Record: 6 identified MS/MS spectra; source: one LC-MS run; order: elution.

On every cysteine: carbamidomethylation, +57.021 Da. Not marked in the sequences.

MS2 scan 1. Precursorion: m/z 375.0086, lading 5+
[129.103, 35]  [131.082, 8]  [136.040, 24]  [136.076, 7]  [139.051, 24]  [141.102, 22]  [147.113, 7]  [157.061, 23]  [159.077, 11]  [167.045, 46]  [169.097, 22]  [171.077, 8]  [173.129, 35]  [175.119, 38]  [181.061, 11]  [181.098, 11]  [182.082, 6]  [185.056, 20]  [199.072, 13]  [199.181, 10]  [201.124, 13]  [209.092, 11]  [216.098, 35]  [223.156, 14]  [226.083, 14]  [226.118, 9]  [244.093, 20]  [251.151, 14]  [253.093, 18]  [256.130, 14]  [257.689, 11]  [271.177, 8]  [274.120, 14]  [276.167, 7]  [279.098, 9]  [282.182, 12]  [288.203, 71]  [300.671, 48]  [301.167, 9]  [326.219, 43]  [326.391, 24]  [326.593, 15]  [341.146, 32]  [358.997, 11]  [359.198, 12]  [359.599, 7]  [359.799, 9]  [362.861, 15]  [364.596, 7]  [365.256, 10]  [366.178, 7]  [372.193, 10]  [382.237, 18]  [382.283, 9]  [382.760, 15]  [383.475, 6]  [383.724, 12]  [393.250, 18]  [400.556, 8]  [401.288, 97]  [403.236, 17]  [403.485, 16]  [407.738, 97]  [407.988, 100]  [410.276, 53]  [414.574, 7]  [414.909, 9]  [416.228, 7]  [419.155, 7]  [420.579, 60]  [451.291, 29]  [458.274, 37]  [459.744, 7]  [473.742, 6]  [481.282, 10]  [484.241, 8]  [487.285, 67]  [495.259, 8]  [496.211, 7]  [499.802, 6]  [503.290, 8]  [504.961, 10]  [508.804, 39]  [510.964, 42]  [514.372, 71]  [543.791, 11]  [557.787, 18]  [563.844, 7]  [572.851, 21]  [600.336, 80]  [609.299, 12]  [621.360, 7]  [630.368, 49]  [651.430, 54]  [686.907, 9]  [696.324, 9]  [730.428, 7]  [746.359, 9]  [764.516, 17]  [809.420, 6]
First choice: NEPASLDKDHIHILLR, almost certain
Monoisotopic mass: 1870.0061 Da | Precursor error: +0.3 ppm | Share of listed intensity explained: 53%
Matched peaks:
401.288  y3
288.203  y2
514.372  y4
487.285  y12+++
420.579  y10+++
651.430  y5
630.368  y10++
326.219  y5++
510.964  y13+++
508.804  y8++
175.119  y1
458.274  y11+++
173.129  internal SL-CO
216.098  a2
341.146  b3
451.291  y7++
326.391  y14^5
141.102  internal PA-CO
169.097  internal PA
572.851  y9++
244.093  b2
253.093  internal DH
382.237  y9+++
764.516  y6
326.593  y14^5 isotope
382.760  y6++
256.130  internal PAS
226.083  b2-H2O
251.151  internal HI
223.156  internal HI-CO
201.124  internal SL
159.077  internal AS
257.689  y4++
686.907  y11++
271.177  y2-NH3
484.241  internal PASLD
131.082  internal AS-CO
496.211  internal DKDH
621.360  y10-H2O++
730.428  y12++
366.178  internal DHI
563.844  y9-H2O++
499.802  y8-H2O++

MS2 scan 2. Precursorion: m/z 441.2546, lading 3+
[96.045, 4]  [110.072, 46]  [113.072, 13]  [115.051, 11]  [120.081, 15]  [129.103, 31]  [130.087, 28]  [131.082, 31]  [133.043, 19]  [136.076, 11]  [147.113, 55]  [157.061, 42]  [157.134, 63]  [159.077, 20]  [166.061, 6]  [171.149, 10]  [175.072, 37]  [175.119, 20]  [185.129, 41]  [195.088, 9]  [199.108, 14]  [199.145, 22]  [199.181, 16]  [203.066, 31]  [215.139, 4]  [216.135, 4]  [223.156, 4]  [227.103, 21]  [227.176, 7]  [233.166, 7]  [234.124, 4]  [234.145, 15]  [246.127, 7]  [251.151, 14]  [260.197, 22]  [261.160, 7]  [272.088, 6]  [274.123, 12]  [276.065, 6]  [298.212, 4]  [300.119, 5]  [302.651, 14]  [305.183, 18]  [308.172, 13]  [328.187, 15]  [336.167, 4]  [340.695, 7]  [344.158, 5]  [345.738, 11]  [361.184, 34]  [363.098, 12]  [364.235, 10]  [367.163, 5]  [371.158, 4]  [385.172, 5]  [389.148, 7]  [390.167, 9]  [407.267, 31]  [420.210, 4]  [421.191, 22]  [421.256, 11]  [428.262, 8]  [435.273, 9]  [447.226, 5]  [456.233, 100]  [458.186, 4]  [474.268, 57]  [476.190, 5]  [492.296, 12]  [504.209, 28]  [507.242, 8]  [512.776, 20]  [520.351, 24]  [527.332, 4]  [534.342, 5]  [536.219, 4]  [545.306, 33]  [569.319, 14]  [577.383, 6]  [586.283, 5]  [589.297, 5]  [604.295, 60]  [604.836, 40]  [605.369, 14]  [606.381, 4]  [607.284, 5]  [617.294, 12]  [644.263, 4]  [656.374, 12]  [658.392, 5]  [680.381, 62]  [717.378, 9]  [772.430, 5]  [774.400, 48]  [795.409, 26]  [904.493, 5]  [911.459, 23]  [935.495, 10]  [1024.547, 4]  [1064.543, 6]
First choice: LAIIHGLPSDASK, almost certain
Monoisotopic mass: 1320.7402 Da | Precursor error: +1.4 ppm | Share of listed intensity explained: 42%
Matched peaks:
456.233  y9++
157.134  a2
604.295  y6
147.113  y1
774.400  y8
110.072  imm. H
185.129  b2
604.836  y12++
129.103  y1-H2O
130.087  y1-NH3
911.459  y9
512.776  y10++
305.183  y3
234.145  y2
569.319  y11++
302.651  y6++
308.172  internal IHG
421.256  internal IIHG
364.235  internal IIH
717.378  y7
435.273  internal AIIH
507.242  y5
300.119  internal PSD
586.283  y6-H2O
447.226  y9-H2O++
216.135  y2-H2O
371.158  internal PSDA
420.210  y4
1024.547  y10
458.186  internal PSDAS
298.212  b3

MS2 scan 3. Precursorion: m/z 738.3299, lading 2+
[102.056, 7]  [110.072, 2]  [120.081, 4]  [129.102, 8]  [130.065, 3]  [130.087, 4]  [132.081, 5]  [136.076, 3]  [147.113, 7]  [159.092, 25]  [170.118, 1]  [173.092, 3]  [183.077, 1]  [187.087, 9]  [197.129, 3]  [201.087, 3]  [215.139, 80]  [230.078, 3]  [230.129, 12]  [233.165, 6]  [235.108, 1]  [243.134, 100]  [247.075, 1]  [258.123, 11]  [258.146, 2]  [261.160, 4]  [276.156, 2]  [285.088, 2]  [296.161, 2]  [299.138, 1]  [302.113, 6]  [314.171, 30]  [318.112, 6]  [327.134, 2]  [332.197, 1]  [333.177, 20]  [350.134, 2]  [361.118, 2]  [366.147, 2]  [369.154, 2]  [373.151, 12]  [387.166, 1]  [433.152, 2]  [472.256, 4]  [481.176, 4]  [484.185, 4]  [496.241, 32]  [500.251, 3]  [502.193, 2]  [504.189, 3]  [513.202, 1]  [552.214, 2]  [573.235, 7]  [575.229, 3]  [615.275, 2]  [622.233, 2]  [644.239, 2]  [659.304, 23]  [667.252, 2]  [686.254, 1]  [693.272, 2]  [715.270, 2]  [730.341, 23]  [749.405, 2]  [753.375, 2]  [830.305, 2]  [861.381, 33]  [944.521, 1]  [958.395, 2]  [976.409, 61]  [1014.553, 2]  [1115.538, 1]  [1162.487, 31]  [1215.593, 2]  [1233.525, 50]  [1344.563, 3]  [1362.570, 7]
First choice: LEAWDMAYYGEK, almost certain
Monoisotopic mass: 1474.6439 Da | Precursor error: +0.9 ppm | Share of listed intensity explained: 90%
Matched peaks:
243.134  b2
215.139  a2
976.409  y8
1233.525  y10
861.381  y7
496.241  y4
1162.487  y9
314.171  b3
159.092  imm. W
730.341  y6
659.304  y5
333.177  y3
230.129  internal AW-CO
373.151  internal AWD
258.123  internal AW
129.102  y1-H2O
573.235  y9-NH3++
1362.570  y11
102.056  imm. E
147.113  y1
302.113  internal WD
318.112  internal DMA
481.176  internal DMAY
472.256  a4
130.087  y1-NH3
136.076  imm. Y
500.251  b4
173.092  internal EA-CO
201.087  internal EA
1344.563  y11-H2O
504.189  internal AWDM
958.395  y8-H2O
350.134  internal YGE
366.147  internal MAY
615.275  b5
369.154  internal EAW-H2O
433.152  internal WDM
276.156  y2
258.146  y2-H2O
502.193  internal EAWD
327.134  internal YY
296.161  b3-H2O
299.138  internal YY-CO
513.202  internal YYGE
387.166  internal EAW
247.075  internal DM
183.077  internal EA-H2O
235.108  internal AY

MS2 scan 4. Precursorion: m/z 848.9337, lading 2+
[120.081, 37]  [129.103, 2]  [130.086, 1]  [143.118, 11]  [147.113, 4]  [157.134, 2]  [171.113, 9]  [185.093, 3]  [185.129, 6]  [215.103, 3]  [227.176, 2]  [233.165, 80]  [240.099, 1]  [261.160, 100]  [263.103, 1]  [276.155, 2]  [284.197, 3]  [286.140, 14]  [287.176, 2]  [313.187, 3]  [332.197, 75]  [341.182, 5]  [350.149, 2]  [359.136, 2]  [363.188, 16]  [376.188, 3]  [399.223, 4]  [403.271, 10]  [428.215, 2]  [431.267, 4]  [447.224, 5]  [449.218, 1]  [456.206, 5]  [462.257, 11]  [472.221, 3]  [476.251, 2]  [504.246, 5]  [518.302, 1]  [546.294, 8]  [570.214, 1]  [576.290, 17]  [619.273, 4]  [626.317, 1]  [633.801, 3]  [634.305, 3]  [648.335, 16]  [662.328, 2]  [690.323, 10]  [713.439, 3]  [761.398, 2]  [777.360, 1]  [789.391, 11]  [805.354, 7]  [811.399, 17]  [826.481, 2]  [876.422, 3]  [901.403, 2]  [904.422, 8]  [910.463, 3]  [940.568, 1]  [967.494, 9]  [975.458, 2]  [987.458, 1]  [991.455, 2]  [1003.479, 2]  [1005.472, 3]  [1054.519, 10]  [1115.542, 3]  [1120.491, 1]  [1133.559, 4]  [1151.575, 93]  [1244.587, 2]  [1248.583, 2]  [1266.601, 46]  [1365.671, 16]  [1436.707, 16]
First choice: FLAVDPSGVYWVSEK, almost certain
Monoisotopic mass: 1695.8508 Da | Precursor error: +1.2 ppm | Share of listed intensity explained: 89%
Matched peaks:
261.160  b2
1151.575  y10
233.165  a2
332.197  b3
1266.601  y11
120.081  imm. F
811.399  y6
576.290  y10++
1436.707  y13
1365.671  y12
648.335  y5
363.188  y3
286.140  internal AVD
462.257  y4
143.118  internal AV-CO
1054.519  y9
690.323  internal PSGVYW
403.271  a4
967.494  y8
171.113  internal AV
546.294  b5
185.129  internal LA
341.182  internal PSGV
504.246  internal PSGVY
447.224  y7-NH3++
431.267  b4
1133.559  y10-H2O
399.223  internal LAVD
147.113  y1
215.103  internal VD
910.463  y7
185.093  internal PS
634.305  y11++ isotope
284.197  internal LAV
633.801  y11++
1248.583  y11-H2O
350.149  internal YW
157.134  internal LA-CO
129.103  y1-H2O
276.155  y2
449.218  internal VYW
130.086  y1-NH3
518.302  a5

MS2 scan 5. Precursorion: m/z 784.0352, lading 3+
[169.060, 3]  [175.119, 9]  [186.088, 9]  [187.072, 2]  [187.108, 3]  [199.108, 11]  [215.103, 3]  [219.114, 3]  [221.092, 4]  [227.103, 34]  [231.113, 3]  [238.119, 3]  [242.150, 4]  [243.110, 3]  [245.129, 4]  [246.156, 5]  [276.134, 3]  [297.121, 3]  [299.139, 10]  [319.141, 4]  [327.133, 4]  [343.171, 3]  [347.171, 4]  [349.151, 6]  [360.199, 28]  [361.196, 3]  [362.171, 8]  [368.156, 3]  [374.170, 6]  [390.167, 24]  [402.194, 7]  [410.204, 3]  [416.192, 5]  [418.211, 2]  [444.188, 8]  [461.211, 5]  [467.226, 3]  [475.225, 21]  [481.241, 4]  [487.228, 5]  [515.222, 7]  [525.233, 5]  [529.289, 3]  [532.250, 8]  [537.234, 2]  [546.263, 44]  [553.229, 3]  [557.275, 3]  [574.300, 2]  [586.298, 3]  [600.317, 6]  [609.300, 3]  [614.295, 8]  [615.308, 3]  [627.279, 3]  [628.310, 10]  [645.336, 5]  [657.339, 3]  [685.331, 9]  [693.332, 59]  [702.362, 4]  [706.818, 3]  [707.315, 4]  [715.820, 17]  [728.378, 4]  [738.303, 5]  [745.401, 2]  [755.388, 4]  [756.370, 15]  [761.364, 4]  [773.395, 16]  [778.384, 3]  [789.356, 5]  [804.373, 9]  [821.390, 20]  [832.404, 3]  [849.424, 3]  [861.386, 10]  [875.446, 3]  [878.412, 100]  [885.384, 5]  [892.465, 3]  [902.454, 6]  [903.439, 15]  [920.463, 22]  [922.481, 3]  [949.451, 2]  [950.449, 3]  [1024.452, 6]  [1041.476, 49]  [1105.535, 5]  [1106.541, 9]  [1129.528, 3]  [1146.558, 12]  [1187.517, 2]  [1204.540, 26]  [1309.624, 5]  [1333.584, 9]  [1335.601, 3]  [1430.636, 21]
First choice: AAFGNALGAFPEYYGQFADNAR, almost certain
Monoisotopic mass: 2349.0814 Da | Precursor error: +1.0 ppm | Share of listed intensity explained: 84%
Matched peaks:
878.412  y8
693.332  y6
1041.476  y9
546.263  y5
227.103  internal PE
360.199  y3
1204.540  y10
390.167  internal PEY
920.463  b10
475.225  y4
1430.636  y12
821.390  y7
715.820  y12++
773.395  b9
756.370  b9-NH3
903.439  b10-NH3
1146.558  b12
199.108  internal PE-CO
628.310  b7-NH3
861.386  y8-NH3
299.139  internal YY-CO
175.119  y1
1333.584  y11
186.088  internal NA
685.331  b8-NH3
532.250  b6
444.188  b5-NH3
515.222  b6-NH3
402.194  y7-H2O++
349.151  internal YGQ
902.454  b10-H2O
1024.452  y9-NH3
374.170  internal FPE
738.303  internal PEYYGQ
246.156  y2
461.211  b5
789.356  y13++
645.336  b7
1309.624  b13
702.362  b8
347.171  b4
319.141  internal FGN
707.315  y12-H2O++ isotope
327.133  internal YY
245.129  internal FP
755.388  b9-H2O
221.092  internal YG
242.150  internal ALG
1129.528  b12-NH3
706.818  y12-H2O++
553.229  internal PEYY
892.465  a10
276.134  internal QF
219.114  internal AF
243.110  internal GNA
238.119  y4++
343.171  y3-NH3
361.196  y3 isotope
1187.517  y10-NH3
187.072  internal AD
745.401  a9
537.234  internal FPEY

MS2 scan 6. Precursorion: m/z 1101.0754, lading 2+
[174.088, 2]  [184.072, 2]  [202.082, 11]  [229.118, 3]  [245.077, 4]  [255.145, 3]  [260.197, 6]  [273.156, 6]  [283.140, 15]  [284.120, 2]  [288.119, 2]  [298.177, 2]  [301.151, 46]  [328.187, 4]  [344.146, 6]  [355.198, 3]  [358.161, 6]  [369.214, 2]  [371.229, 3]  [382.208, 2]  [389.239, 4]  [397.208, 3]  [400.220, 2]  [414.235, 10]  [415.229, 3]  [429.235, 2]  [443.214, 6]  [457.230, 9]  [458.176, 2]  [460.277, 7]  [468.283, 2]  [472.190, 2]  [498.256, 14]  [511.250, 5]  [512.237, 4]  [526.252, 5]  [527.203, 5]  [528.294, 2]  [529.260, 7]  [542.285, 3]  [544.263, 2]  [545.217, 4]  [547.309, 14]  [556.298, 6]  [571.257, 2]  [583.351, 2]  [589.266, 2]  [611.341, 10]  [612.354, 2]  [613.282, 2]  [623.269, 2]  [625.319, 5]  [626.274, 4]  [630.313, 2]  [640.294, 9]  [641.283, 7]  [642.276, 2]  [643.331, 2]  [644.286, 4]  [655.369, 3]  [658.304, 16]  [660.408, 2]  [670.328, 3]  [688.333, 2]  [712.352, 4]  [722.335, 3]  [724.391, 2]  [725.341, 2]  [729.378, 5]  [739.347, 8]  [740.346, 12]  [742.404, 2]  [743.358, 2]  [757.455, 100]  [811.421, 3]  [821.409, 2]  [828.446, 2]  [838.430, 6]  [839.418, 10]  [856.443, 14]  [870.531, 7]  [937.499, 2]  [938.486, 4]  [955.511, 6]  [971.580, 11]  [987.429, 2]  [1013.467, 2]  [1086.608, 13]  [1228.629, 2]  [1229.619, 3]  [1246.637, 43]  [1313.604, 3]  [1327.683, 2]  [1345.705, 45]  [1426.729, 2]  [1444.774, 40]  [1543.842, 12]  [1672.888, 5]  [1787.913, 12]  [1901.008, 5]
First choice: NSVIDEVVVCDTIPLSAEIK, almost certain
Monoisotopic mass: 2200.1297 Da | Precursor error: +3.0 ppm | Share of listed intensity explained: 70%
Matched peaks:
301.151  b3
1345.705  y12
1246.637  y11
1444.774  y13
658.304  b6
283.140  b3-H2O
498.256  internal PLSAE
547.309  y5
856.443  b8
1086.608  y10
1787.913  y16
1543.842  y14
740.346  b7-NH3
202.082  b2
971.580  y9
839.418  b8-NH3
414.235  b4
611.341  internal PLSAEI
640.294  b6-H2O
457.230  internal VIDE
460.277  y4
870.531  y8
641.283  b6-NH3
529.260  b5
273.156  a3
358.161  internal IDE
344.146  internal DEV
955.511  b9
443.214  internal DEVV
838.430  b8-H2O
260.197  y2
511.250  b5-H2O
1672.888  y15
1901.008  y17
389.239  y3
938.486  b9-NH3
512.237  b5-NH3
328.187  internal VID
245.077  internal DE
371.229  y3-H2O
229.118  internal ID
397.208  b4-NH3
1229.619  y11-NH3
1313.604  b12-H2O
1327.683  y12-H2O
612.354  internal PLSAEI isotope
828.446  a8
1228.629  y11-H2O
630.313  a6
174.088  a2
298.177  internal PLS
184.072  b2-H2O
642.276  b6-NH3 isotope
369.214  internal PLSA
937.499  b9-H2O
288.119  internal SAE

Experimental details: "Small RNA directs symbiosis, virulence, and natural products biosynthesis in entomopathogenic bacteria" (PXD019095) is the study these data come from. Species sampled: Photorhabdus laumondii. The study examines how the Hfq-dependent small RNA ArcZ controls specialized metabolite production in entomopathogenic bacteria by base-pairing with the mRNA of the repressor HexA. Label-free proteomics of bacterial cell pellets was used alongside transcriptomics to describe the regulon. For digestion, trypsin was used. Source instrument: Q Exactive.